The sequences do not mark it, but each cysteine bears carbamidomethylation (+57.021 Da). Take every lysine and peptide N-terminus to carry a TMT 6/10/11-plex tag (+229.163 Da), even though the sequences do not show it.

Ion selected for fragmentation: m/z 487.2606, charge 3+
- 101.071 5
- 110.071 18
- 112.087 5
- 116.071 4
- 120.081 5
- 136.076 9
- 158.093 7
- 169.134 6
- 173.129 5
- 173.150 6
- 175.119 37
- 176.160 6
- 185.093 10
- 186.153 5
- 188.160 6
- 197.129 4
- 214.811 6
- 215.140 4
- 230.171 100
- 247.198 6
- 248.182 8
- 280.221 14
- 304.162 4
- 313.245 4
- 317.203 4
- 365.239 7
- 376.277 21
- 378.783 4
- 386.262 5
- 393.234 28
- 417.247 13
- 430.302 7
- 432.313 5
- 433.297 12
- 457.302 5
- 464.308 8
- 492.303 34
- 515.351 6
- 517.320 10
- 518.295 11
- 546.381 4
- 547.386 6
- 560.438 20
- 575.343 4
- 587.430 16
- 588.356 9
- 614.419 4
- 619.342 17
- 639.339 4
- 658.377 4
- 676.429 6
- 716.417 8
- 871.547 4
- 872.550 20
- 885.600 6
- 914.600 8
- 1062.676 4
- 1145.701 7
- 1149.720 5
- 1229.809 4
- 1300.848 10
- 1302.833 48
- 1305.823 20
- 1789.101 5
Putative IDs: {"YVM[+15.9949]TTTTLER": "confident"}
Mods: oxidation on M3; Chemical formula: C60[13C]4H107N14[15N]O21S; Precursor error: +0.6 ppm; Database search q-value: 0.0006; Protein's organism: Homo sapiens; Neutral mass: 1458.760 Da; Stretches of unproven order: none
Fragment ions: 112.087 (immonium R-NH3); 136.076 (immonium Y); 158.093 (y(1)-NH3); 175.119 (y(1)); 230.171 (cleaved tag); 304.162 (y(2)); 365.239 (a(1)); 393.234 (b(1)); 417.247 (y(3)); 464.308 (a(2)); 492.303 (b(2)); 518.295 (y(4)); 575.343 (b(3)-CH4SO); 619.342 (y(5)); 639.339 (b(3))

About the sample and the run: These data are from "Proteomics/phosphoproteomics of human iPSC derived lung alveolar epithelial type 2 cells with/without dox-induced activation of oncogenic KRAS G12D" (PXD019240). Source species: Homo sapiens. Recorded for this sample: strain: iPSC line with NKX2-1 GFP and SFTPC tdTomato reporters; material: iPSC-derived alveolar epithelial type 2 cells; genotype: doxycycline-inducible KRAS G12D in AAVS1; extract: whole proteome; tmt mix: doxycycline vs vehicle. Proteolysis was carried out with trypsin. Tandem mass spectra were obtained on Q Exactive HF-X. Multiply charged fragments may be listed at their singly charged m/z, since the data were charge-deconvoluted.